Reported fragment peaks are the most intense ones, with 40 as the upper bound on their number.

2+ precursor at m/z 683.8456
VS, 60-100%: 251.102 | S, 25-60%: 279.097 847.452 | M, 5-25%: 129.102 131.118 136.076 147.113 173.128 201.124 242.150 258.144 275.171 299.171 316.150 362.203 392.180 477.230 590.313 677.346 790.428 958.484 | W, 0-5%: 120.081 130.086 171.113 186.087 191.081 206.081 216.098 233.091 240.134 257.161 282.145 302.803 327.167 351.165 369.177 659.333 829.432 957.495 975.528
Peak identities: 147.113 is y(1) +K; 275.171 is y(2) +Q; 362.203 is y(3) +S; 477.230 is y(4) +D; 590.313 is y(5) +L; 677.346 is y(6) +S; 790.428 is y(7) +L; 847.452 is y(8) +G; 279.097 is b(2) +DY; 392.180 is b(3) +L; 129.102 is y(1)-H2O; 130.086 is y(1)-NH3; 257.161 is y(2)-H2O; 258.144 is y(2)-NH3; 659.333 is y(6)-H2O; 957.495 is y(9)-H2O; 958.484 is y(9)-NH3; 251.102 is a(2); 171.113 is GL internal; 173.128 is LS-CO internal; 186.087 is QG internal; 201.124 is LS internal; 216.098 is SQ internal; 242.150 is LQ internal; 299.171 is LQG internal; 316.150 is SLD internal; 136.076 is imm(Y)
Match: DYLQGLSLDSQK
Conf.: confident, 99%
Could also be: none
Elemental formula: C59H95N15O22
Theoretical neutral mass: 1365.6776 Da
Matched intensity: 88%
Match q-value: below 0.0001
Protein match: D-serine dehydratase (dsdA, B4EUC4)
Stretches of unproven order: D1-Y2

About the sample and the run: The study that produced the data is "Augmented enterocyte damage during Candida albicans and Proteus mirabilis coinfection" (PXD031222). The study covers Candida albicans and Proteus mirabilis HI4320. Experimental condition: strain: HI4320; medium: KBM cell culture medium; treatment: none (unconditioned medium); time: 5 h. The protease here was trypsin. The data come from Q Exactive HF.